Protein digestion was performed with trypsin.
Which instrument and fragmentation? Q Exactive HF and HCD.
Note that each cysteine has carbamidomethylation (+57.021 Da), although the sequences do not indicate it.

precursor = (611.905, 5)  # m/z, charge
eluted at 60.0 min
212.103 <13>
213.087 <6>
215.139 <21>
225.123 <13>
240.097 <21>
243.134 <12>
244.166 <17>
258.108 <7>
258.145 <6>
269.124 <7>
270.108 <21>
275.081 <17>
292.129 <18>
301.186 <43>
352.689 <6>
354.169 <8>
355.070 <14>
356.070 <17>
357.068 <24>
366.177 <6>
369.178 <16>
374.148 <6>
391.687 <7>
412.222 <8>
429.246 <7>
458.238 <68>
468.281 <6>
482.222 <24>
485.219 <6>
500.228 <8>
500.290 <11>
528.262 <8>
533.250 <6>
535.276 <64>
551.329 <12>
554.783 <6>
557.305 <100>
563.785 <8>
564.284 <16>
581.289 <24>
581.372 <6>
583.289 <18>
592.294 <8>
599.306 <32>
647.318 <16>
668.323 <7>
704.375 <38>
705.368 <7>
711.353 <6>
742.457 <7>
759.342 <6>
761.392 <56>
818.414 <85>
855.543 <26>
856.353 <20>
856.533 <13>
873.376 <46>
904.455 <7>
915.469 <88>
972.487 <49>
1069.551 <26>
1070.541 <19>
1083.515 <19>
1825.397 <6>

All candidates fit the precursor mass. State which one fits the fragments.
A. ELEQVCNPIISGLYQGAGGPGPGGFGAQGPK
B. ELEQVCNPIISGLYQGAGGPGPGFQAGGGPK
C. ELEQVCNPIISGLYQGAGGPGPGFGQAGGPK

Select A (ELEQVCNPIISGLYQGAGGPGPGGFGAQGPK). Matched b and y ions stand at 22 for A, 17 for B and 19 for C.

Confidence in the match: 0.99
Interpreted peaks: y2 244.166, y3 301.186, y4 429.246, y5 500.290, y6 557.305, y7 704.375, y7^2+ 352.689, y8 761.392, y9 818.414, y10 915.469, y10^2+ 458.238, y11 972.487, y12 1069.551, y12^2+ 535.276, y13^2+ 563.785, y14^2+ 592.294, b2 243.134, b4 500.228, b5 599.306, b6 759.342, b7 873.376, b9 1083.515, y4-NH3 412.222, b2-H2O 225.123, b3-H2O 354.169, b4-H2O 482.222, b5-H2O 581.289, b7-NH3 856.353, a2 215.139, int. NP 212.103, int. EQ-H2O 240.097, int. EQ 258.108, int. ISG 258.145, int. GGPG 269.124, int. CN 275.081, int. YQ 292.129, int. PGPGG 366.177, int. VCN 374.148, int. PIISG 468.281, int. CNPI 485.219